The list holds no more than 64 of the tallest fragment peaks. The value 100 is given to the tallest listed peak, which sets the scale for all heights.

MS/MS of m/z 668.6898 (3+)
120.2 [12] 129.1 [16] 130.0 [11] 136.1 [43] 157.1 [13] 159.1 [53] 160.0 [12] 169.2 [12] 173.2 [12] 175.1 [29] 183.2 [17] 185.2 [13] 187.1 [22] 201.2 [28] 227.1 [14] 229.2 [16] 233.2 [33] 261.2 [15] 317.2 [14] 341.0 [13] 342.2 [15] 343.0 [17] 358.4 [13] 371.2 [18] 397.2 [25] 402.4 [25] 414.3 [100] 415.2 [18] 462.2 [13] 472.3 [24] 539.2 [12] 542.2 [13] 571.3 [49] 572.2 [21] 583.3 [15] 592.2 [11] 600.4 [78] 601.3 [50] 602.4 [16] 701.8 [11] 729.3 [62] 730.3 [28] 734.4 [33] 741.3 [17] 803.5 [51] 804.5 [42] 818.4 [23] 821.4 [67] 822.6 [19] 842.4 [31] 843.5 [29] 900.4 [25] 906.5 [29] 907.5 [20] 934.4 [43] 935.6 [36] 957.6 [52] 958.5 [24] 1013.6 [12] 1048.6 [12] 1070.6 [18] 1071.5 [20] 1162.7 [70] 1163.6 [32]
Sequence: RDTVVYSILDIEWPAAR (99%)
Molecular formula: C91H142N24O27 | Theoretical neutral mass: 2003.0476 Da | Error: -0.0 ppm | Backbone bonds with an ion: 13 of 16 | Precursor neutral mass: 2003.048 Da
Identified fragments: y4 414.3, y5 600.4, b10 1162.7, b7 821.4, y6 729.3, Imm-W 159.1, y8 957.6, b5 571.3, b8 934.4, Imm-Y 136.1, b6 734.4, b10 isotope 1163.6, y7 842.4, y1 175.1, y6 isotope 730.3, y4-NH3 397.2, y8 isotope 958.5, b4 472.3, b3^2+ 187.1, b5 isotope 572.2, b7 isotope 822.6, y4 isotope 415.2, y9 1070.6, a1 129.1, y5-NH3 or y10-H2O^2+ 583.3, y3 317.2

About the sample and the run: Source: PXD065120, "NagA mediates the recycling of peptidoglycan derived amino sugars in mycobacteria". Sampled organism(s): Mycolicibacterium smegmatis. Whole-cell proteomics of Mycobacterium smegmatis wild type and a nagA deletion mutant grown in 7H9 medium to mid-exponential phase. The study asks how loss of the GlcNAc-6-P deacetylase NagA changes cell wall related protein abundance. Conditions of this sample: material: whole cells; medium: Middlebrook 7H9; time: mid-exponential phase (OD600 0.8); genotype: nagA deletion mutant. The proteins had been digested by trypsin. The mass spectrometer was Orbitrap Fusion. Fragments were measured at unit resolution, so match them within 0.5 m/z.